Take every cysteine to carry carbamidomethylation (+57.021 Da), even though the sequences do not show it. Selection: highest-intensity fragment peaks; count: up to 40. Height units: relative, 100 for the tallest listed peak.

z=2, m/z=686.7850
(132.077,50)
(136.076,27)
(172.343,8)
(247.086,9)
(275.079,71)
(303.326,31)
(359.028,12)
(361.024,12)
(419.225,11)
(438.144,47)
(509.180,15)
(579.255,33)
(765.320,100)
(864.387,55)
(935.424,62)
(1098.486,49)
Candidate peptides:
- NCYAVGECSNAK	99%
Modifications: only the fixed ones | Monoisotopic mass: 1371.5547 Da | Precursor error: +0.5 ppm | Bonds covered: 6 of 11 | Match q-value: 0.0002 | Neutral mass: 1371.555 Da | Stretches of unproven order: N1-C2, G6-E7, S9-K12
Labelled peaks: [(136.076, "immonium Y"), (247.086, "a2"), (275.079, "b2"), (419.225, "y4"), (438.144, "b3"), (509.180, "b4"), (579.255, "y5"), (765.320, "y7"), (864.387, "y8"), (935.424, "y9"), (1098.486, "y10")]

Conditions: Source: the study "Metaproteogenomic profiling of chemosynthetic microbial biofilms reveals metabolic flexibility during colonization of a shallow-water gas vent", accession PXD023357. Proteins extracted in Laemmli buffer with DTT, sonication, 95 °C, then urea; SDS-PAGE in-gel tryptic digest; label-free nanoLC-MS/MS on C18 with Q Exactive HF, data-dependent top-20 HCD; X!Tandem search against metagenomes. For digestion, trypsin was used.